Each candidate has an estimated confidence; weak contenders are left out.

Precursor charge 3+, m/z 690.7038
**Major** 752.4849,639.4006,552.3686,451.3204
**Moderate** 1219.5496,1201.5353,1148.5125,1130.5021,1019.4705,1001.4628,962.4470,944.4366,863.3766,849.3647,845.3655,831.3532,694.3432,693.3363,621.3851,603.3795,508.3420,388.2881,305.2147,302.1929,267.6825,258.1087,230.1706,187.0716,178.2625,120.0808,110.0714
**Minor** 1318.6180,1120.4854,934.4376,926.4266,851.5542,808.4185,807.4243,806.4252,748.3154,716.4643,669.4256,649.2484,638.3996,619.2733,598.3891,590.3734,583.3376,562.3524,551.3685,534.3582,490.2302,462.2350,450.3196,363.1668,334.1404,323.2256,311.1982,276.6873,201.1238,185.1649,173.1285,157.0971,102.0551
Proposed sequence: VGEGFEETLGEAVISTK[+304.2071]
P(correct): 50%
Other candidates: VGEGFEETLGEAVLSTK[+304.2071] 50%
Mass alone cannot separate the I and L versions.
Matched peaks under the best match:
* 102.0551 = imm(E)
* 120.0808 = imm(F)
* 157.0971 = b2
* 173.1285 = int. IS-CO
* 187.0716 = int. GE
* 201.1238 = int. IS
* 258.1087 = int. GEA
* 267.6825 = y2-H2O^2
* 276.6873 = y2^2
* 305.2147 = cleaved tag
* 311.1982 = y3-H2O^2
* 334.1404 = int. EGF
* 451.3204 = y1
* 462.2350 = a5
* 490.2302 = b5
* 534.3582 = y2-H2O
* 552.3686 = y2
* 619.2733 = b6
* 621.3851 = y3-H2O
* 639.4006 = y3
* 748.3154 = b7
* 752.4849 = y4
* 831.3532 = b8-H2O
* 849.3647 = b8
* 851.5542 = y5
* 944.4366 = b9-H2O
* 962.4470 = b9
* 1001.4628 = b10-H2O
* 1019.4705 = b10
* 1130.5021 = b11-H2O
* 1148.5125 = b11
* 1201.5353 = b12-H2O
* 1219.5496 = b12
* 1318.6180 = b13

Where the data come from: Species sampled: Mus musculus. The study asks how mutant CHCHD10 drives metabolic rewiring and the mitochondrial integrated stress response in the heart before bioenergetic failure. Heart tissue from CHCHD10 knock-in mutant mice and wild-type controls was profiled by proteomics. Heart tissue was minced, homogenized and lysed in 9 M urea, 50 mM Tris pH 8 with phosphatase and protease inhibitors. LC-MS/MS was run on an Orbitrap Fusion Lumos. Conditions of this sample: material: heart. Cleaved with trypsin. Precursors were fragmented using HCD; instrument: Orbitrap Fusion Lumos.